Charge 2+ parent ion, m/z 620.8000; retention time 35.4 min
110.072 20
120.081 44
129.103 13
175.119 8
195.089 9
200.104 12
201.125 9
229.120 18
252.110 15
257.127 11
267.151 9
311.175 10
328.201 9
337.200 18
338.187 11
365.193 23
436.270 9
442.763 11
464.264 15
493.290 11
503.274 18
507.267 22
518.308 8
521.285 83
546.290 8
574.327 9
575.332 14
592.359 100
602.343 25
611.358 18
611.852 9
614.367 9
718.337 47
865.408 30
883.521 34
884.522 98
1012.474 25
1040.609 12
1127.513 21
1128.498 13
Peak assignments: 718.337 -> y6, 120.081 -> immonium F, 865.408 -> y7, 1012.474 -> y8, 1127.513 -> y9, 229.120 -> b2, 201.125 -> a2, 175.119 -> y1, 546.290 -> y4
Leading candidate: IDFFGDEIER (prob. 99%)
Modifications: none
Elemental formula: C56H81N13O19
Calculated mass: 1239.5772 Da
Precursor mass error: +6.7 ppm
Measured neutral mass: 1239.585 Da
Order not fixed by the main ion series: G5-D6, E7-E9

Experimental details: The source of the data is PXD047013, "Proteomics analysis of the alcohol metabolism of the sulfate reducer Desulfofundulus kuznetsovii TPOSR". The sample was obtained from Desulfofundulus sp. TPOSR. The proteins underwent trypsin digestion. Peptides were fragmented with HCD and the spectra were recorded on Orbitrap Exploris 480.